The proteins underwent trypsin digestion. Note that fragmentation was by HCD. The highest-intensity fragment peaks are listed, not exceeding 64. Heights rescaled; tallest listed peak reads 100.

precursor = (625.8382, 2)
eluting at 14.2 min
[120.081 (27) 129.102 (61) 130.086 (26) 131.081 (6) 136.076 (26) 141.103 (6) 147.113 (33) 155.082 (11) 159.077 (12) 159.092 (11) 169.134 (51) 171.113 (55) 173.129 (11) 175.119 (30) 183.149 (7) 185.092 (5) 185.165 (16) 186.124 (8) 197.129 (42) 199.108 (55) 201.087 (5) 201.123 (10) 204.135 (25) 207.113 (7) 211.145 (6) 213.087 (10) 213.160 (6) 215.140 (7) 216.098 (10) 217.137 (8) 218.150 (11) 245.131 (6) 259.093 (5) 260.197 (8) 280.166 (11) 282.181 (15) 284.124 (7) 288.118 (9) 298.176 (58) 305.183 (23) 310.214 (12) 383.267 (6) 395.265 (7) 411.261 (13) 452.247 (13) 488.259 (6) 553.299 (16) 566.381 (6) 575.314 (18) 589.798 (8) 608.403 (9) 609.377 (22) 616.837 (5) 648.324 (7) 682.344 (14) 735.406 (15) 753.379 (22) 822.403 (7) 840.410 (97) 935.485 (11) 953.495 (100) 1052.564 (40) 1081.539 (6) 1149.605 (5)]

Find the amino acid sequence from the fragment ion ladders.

Converting the precursor at m/z 625.8382 (2+) to neutral mass gives 1249.662 Da.

Beginning at water plus a proton (19.018), read the y ions from the C-terminus:
y1 147.113: +128.095 = K
y2 204.135: +57.022 = G
y3 305.183: +101.048 = T
y4 452.247: +147.064 = F
y5 553.299: +101.052 = T
y6 682.344: +129.045 = E
y7 753.379: +71.035 = A
y8 840.410: +87.031 = S
y9 953.495: +113.085 = L/I
y10 1052.564: +99.069 = V
The whole peptide (MH+) lies 198.11 above the last y ion, matching a gap that fits P + T (order open)

b ladder, starting at 1.007 for a proton, read from the N-terminus:
b2 199.108: +198.101 = a gap that fits P + T (order open)
b3 298.176: +99.068 = V
b4 411.261: +113.085 = L/I

From these steps alone: [gap 198.101]VLSAETFTGK. Read L as L or I.

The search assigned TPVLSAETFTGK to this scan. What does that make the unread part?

198.101: TP, 198.100 by calculation
Its calculated mass is 1249.655 Da, and the precursor gives 1249.662.

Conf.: 99%
Matched peaks:
y(1): 147.113
y(2): 204.135
y(3): 305.183
y(4): 452.247
y(5): 553.299
y(6): 682.344
y(7): 753.379
y(8): 840.410
y(9): 953.495
y(10): 1052.564
y(11)++: 575.314
b(2): 199.108
b(3): 298.176
b(4): 411.261
y(1)-H2O: 129.102
y(1)-NH3: 130.086
y(2)-H2O: 186.124
y(8)-H2O: 822.403
y(9)-H2O: 935.485
b(3)-H2O: 280.166
a(2): 171.113
a(4): 383.267
parent-H2O++: 616.837
SA-CO internal: 131.081
SA internal: 159.077
PV-CO internal: 169.134
LS-CO internal: 173.129
VL-CO internal: 185.165
PV internal: 197.129
AE internal: 201.087
LS internal: 201.123
VL internal: 213.160
SAE internal: 288.118
PVL internal: 310.214
immonium F: 120.081